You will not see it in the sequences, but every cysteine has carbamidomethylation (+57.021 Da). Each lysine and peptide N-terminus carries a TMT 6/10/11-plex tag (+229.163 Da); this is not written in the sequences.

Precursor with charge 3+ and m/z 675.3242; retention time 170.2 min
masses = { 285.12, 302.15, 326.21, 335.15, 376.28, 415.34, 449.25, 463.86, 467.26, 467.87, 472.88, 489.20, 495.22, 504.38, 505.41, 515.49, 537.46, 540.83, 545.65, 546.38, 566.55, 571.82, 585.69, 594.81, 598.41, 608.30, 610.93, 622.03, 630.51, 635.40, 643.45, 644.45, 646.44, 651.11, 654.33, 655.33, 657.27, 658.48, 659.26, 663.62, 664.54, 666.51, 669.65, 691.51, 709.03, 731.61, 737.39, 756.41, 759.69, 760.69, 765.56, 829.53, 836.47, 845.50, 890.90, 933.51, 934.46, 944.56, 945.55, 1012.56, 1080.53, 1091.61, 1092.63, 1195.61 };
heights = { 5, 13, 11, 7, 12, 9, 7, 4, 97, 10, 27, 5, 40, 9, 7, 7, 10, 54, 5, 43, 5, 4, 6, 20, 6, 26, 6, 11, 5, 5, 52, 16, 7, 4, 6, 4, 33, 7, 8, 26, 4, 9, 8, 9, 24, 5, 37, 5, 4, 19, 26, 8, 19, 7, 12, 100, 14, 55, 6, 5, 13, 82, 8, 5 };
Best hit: SPTQWDFPVELCCR (confidence 0.99)
Modifications: only the fixed ones | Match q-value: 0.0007 | Precursor neutral mass: 2022.951 Da | Stretches of unproven order: S1-T3, C13-R14
Assignments: y2 at 335.15 | b5 2+ at 415.34 | y7 2+ at 467.26 | b6 2+ at 472.88 | y3 at 495.22 | b3 at 515.49 | b7-H2O 2+ at 537.46 | y8 2+ at 540.83 | b7 2+ at 546.38 | b8 2+ at 594.81 | y9 2+ at 598.41 | y4 at 608.30 | b9-H2O 2+ at 635.40 | b4 at 643.45 | p-H2O 3+ at 669.65 | y10 2+ at 691.51 | b10 2+ at 709.03 | y5 at 737.39 | b11 2+ at 765.56 | b5 at 829.53 | y6 at 836.47 | y7 at 933.51 | y7 isotope at 934.46 | b6 at 944.56 | b6 isotope at 945.55 | y8 at 1080.53 | b7 at 1091.61 | b7 isotope at 1092.63 | y9 at 1195.61

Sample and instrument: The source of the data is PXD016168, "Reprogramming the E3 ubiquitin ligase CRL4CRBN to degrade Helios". Origin (species): Homo sapiens. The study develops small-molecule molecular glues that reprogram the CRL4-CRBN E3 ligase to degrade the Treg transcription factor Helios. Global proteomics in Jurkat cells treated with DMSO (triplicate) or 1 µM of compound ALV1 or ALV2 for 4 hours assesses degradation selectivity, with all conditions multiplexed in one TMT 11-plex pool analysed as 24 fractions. Sample details: run type: fraction series; strain: Jurkat; material: cells; health: T-cell acute lymphoblastic leukemia cell line; time: 4 hours; tmt channels: vehicle (DMSO) x3, ALV1 1 µM, ALV2 1 µM; fraction: 13. The peptides result from digestion with trypsin. Acquisition details: instrument Orbitrap Fusion Lumos, fragmentation CID. The fragment scans are low resolution (about ±0.5 m/z).